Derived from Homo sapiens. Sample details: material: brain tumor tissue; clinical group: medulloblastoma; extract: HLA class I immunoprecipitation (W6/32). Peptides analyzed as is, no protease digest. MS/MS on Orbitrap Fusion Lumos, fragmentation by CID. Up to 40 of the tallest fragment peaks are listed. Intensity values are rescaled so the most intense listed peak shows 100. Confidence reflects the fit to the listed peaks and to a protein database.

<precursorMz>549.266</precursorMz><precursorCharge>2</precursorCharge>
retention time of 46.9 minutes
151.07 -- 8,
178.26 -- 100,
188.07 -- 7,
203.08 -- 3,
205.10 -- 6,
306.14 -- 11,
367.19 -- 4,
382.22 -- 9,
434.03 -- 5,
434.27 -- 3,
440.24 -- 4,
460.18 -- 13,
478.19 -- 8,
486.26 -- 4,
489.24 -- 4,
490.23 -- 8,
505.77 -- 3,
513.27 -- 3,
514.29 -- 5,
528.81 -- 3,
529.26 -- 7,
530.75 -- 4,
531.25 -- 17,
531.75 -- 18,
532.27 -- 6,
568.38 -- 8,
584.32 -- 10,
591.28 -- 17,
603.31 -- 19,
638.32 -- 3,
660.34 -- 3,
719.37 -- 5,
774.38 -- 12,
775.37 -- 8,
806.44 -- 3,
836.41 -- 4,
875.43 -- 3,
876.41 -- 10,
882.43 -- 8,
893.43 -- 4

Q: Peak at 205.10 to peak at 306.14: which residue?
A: Here the gap is 101.04, a match for threonine (T) with its residue mass of 101.05.

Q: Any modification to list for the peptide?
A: None to report.

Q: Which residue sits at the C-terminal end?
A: Tryptophan, W.

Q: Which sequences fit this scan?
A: QSYKIGDTW
Confidence: firm, 99%

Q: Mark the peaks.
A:
  603.31 b5-NH3
  591.28 y5
  460.18 y4-H2O
  774.38 b7-H2O
  306.14 y2
  876.41 b8-NH3
  478.19 y4
  882.43 y7
  490.23 b4-NH3
  775.37 b7-NH3
  205.10 y1
  719.37 y6
  893.43 b8
  489.24 b4-H2O
  660.34 b6-NH3
  875.43 b8-H2O

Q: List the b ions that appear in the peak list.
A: b8.

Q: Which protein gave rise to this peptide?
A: Fibronectin (FN1, P02751), residues 146 to 154.